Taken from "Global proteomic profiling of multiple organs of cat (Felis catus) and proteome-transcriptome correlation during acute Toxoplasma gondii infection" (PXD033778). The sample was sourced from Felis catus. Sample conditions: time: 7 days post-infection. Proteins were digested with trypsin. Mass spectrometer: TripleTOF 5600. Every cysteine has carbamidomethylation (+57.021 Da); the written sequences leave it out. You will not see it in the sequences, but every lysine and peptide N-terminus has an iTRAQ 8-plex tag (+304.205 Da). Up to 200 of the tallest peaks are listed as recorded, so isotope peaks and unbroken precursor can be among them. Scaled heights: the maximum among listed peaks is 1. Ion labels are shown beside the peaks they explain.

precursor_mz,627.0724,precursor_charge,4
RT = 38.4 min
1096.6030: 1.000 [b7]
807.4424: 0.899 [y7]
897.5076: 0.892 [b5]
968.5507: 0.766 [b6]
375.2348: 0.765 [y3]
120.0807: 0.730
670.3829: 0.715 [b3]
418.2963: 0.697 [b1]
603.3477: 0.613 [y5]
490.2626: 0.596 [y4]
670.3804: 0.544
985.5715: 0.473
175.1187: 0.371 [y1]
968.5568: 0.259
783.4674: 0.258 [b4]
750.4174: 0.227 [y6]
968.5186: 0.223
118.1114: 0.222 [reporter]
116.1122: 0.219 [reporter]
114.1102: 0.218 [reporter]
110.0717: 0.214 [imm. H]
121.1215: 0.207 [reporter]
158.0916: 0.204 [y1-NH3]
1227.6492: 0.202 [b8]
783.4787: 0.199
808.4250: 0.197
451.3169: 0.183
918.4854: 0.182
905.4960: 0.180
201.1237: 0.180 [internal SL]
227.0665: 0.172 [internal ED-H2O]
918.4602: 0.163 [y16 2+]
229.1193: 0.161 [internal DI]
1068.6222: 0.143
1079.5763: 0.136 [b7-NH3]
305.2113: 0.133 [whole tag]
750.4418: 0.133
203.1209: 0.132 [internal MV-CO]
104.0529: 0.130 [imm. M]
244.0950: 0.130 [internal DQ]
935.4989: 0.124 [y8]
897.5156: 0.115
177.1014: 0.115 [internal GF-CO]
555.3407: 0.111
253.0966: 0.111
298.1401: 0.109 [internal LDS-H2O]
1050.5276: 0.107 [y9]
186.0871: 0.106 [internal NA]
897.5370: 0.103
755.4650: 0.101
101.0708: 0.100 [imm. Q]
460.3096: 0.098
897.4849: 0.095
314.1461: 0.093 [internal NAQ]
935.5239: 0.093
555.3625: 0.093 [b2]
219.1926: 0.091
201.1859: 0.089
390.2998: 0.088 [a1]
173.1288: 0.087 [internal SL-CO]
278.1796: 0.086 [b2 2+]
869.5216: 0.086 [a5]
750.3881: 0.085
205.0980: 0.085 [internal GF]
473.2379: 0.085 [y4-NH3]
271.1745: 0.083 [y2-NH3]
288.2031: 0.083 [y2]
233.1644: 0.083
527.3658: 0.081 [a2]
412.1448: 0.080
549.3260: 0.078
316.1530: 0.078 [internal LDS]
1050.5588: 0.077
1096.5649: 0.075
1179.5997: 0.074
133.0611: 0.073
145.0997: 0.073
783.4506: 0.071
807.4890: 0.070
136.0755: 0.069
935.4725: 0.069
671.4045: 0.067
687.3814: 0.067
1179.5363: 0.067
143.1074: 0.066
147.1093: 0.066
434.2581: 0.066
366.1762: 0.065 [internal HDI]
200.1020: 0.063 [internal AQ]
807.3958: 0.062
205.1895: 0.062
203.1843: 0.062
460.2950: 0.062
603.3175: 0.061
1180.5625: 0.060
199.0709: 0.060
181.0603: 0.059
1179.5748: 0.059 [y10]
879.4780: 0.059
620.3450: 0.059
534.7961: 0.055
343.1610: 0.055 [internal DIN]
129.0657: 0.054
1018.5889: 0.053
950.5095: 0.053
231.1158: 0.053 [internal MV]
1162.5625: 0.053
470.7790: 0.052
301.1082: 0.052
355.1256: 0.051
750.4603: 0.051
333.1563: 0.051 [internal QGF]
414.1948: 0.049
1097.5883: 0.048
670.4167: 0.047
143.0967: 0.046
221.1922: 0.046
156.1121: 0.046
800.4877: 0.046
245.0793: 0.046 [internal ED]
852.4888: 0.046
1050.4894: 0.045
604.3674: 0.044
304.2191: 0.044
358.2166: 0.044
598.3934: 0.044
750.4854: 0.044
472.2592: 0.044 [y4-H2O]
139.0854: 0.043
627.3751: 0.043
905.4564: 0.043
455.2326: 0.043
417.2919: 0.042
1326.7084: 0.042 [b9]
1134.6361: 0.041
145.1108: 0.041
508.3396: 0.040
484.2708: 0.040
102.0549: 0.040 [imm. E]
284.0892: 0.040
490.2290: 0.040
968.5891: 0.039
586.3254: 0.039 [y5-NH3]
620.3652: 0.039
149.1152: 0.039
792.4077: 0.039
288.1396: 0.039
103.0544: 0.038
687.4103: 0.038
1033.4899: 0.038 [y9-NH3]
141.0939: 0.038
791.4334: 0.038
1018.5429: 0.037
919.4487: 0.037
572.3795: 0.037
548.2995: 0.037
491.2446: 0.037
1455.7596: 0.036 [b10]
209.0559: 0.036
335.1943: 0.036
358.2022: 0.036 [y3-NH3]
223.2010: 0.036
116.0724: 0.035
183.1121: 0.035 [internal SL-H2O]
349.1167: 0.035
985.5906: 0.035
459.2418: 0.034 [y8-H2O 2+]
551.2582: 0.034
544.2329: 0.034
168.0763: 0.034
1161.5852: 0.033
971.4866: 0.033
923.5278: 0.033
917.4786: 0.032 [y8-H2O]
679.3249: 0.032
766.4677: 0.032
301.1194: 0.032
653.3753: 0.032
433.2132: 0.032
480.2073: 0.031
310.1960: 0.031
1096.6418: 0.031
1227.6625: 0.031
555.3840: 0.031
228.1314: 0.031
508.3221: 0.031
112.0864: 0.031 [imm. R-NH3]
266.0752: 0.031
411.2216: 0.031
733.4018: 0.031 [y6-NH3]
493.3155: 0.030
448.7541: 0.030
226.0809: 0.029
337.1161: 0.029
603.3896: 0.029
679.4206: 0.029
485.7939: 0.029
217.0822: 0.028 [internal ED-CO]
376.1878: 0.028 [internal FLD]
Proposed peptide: LHDINAQMVEDQGFLDSLR
Estimated confidence: secure
Mods: only the fixed ones | Calculated monoisotopic mass: 2504.2636 Da | Intensity explained: 58% | Bonds covered: 18 of 18 | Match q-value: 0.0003 | Source protein: AP complex subunit beta (AP2B1, A0ABI7YT77) | Protein positions: 148-166 | Neutral mass: 2504.260 Da | Order not fixed by the main ion series: none